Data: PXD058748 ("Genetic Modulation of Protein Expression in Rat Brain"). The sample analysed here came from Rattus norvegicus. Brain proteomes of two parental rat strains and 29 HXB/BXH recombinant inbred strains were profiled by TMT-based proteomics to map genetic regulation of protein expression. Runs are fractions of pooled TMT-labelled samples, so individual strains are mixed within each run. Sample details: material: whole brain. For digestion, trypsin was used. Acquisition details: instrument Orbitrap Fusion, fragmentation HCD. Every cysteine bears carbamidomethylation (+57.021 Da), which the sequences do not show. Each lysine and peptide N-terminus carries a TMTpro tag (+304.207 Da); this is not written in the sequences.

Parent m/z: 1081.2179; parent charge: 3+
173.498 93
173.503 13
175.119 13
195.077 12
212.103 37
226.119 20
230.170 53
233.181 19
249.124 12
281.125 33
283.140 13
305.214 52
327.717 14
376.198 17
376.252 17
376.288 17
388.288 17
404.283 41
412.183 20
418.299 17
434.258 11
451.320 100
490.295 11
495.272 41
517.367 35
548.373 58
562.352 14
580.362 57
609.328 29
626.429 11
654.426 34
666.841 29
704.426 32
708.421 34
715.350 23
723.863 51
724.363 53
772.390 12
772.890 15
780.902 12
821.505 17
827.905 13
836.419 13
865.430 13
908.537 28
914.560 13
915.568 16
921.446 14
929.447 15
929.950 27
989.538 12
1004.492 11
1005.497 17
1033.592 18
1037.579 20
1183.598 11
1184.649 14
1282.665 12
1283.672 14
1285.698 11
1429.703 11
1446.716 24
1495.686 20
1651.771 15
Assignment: VLHYGDLDDNPQGEVTFESLQEK (near certain)
Explained intensity: 62%; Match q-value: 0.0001; Source protein: Engulfment and cell motility 2 (Elmo2, A0A8I6G6K9); Residues whose order the peaks leave open: Y4-D6, L7-D8, G13-E14
Peaks accounted for: int NP (212.103), int PQ (226.119), int TF (249.124), int PQG (283.140), whole tag (305.214), b3 2+ (327.717), a1 (376.288), b1 (404.283), int PQGE (412.183), y1 (451.320), b6 2+ (495.272), b2 (517.367), y2-H2O (562.352), y2 (580.362), b8 2+ (609.328), a3 (626.429), b3 (654.426), b9 2+ (666.841), y3 (708.421), b10-NH3 2+ (715.350), b10 2+ (723.863), b10 2+ M+1 (724.363), b11 2+ (772.390), b11 2+ M+1 (772.890), y4 (821.505), b12-NH3 2+ (827.905), b12 2+ (836.419), y5 (908.537), b14 2+ (929.447), b14 2+ M+1 (929.950), b6 (989.538), y15-NH3 2+ (1004.492), y6 (1037.579), y7 (1184.649), y8 (1285.698), b10-NH3 (1429.703), b10 (1446.716)